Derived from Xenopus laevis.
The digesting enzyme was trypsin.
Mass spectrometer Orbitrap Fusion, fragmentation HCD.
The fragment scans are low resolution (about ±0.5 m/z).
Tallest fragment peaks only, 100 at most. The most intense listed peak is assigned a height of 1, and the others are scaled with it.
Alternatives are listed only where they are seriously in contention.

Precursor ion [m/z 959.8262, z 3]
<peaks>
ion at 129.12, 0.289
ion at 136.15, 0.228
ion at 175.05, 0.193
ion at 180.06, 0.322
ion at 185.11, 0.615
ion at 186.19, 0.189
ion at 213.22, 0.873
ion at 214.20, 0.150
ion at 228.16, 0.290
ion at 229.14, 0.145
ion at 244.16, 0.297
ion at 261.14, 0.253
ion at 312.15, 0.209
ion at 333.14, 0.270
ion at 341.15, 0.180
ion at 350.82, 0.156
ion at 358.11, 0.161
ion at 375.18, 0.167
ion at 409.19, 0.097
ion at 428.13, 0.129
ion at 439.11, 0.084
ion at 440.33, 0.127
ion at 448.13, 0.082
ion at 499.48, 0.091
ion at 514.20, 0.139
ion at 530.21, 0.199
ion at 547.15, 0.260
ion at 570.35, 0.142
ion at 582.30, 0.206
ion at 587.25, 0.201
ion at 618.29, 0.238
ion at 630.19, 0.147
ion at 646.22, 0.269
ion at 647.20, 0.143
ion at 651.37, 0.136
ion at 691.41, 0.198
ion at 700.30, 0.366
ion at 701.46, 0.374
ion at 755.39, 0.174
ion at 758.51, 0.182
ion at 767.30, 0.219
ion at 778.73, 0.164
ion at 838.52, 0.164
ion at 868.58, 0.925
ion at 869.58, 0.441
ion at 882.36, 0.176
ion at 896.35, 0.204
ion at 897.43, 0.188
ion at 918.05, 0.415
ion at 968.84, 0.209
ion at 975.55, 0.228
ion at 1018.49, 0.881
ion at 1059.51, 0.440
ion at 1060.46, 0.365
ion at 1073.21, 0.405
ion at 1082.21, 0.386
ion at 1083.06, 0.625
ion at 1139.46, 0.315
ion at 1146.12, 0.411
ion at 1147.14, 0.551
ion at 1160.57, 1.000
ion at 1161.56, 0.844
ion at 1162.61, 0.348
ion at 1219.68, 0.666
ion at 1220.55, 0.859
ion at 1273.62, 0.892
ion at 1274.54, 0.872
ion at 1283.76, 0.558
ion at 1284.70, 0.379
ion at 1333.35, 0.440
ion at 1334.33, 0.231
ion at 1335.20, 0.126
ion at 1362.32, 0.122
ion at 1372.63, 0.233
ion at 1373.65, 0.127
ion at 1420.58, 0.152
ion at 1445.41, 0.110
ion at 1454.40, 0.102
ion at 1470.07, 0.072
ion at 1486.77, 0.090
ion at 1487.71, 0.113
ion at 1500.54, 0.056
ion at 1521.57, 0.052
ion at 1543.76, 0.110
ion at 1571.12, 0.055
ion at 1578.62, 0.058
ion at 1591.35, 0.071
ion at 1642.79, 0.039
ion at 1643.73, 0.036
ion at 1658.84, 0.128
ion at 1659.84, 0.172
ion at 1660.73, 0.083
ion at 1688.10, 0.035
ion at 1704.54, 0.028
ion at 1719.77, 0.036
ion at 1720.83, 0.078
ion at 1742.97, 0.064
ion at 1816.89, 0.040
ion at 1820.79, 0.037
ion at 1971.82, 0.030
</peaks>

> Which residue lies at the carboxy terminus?
Arginine, symbol R.

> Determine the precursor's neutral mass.
(m/z − 1.00728) × 3 = 2876.457 Da.

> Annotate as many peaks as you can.
  175.05 y1
  428.13 y3
  700.30 y6
  350.82 y6(2+)
  755.39 y13(2+)
  547.15 y14(3+)
  868.58 y15(2+)
  918.05 y16(2+)
  1018.49 y18(2+)
  1082.21 y19(2+)
  1146.12 y20(2+)
  1219.68 y21(2+)
  1283.76 y22(2+)
  1333.35 y23(2+)
  213.22 b2
  312.15 b3
  440.33 b4
  587.25 b5
  1816.89 y16-H2O
  570.35 b5-NH3
  1820.79 b16-NH3
  185.11 a2

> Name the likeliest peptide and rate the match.
VIVQFQQSLVPEEWGPPQDGQSRPR (almost certain)